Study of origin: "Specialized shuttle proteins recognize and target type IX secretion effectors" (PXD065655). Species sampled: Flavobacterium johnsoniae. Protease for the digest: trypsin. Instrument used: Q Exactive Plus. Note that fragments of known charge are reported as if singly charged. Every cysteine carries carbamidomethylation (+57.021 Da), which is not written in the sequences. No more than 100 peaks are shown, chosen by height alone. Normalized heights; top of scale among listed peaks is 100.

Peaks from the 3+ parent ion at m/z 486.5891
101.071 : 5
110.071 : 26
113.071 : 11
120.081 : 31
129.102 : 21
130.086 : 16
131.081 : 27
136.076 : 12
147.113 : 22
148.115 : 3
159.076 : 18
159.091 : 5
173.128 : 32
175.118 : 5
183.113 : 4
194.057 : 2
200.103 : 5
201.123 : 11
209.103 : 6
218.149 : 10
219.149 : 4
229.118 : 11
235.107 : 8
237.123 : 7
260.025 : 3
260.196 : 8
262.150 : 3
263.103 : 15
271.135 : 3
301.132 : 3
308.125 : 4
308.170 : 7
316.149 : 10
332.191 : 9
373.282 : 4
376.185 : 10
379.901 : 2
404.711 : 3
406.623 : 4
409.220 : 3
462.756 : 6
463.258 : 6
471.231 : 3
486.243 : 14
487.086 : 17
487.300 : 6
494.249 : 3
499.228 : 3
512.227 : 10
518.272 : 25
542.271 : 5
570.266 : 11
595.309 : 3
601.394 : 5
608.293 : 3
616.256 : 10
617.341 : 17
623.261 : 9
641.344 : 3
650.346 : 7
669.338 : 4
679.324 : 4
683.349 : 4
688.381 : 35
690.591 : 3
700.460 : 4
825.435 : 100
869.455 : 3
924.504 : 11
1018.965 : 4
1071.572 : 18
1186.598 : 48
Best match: ASIDFVHAVWNAK
Match confidence: high, 99%
Next best: -
Modified residues: none; Chemical formula: C68H100N18O18; Mass error: -0.6 ppm; Organism: Flavobacterium johnsoniae; Measured neutral mass: 1456.745 Da; Residues whose order the peaks leave open: A1-S2
Explained peaks: imm. H at 110.071 | imm. F at 120.081 | y1-H2O at 129.102 | y1-NH3 at 130.086 | a2 at 131.081 | y1 at 147.113 | y1 M+1 at 148.115 | b2 at 159.076 | imm. W at 159.091 | y2-NH3 at 201.123 | int. HA at 209.103 | y2 at 218.149 | int. ID at 229.118 | int. DF-CO at 235.107 | int. DF at 263.103 | int. WN at 301.132 | int. VHA at 308.170 | int. SID at 316.149 | y3 at 332.191 | int. IDF at 376.185 | y7-NH3(2+) at 404.711 | y8(2+) at 462.756 | y8(2+) M+1 at 463.258 | int. AVWN at 471.231 | int. HAVW at 494.249 | int. DFVH at 499.228 | y4 at 518.272 | y5 at 617.341 | y11-H2O(2+) at 641.344 | y11(2+) at 650.346 | y6 at 688.381 | y7 at 825.435 | y8 at 924.504 | y9 at 1071.572 | y10 at 1186.598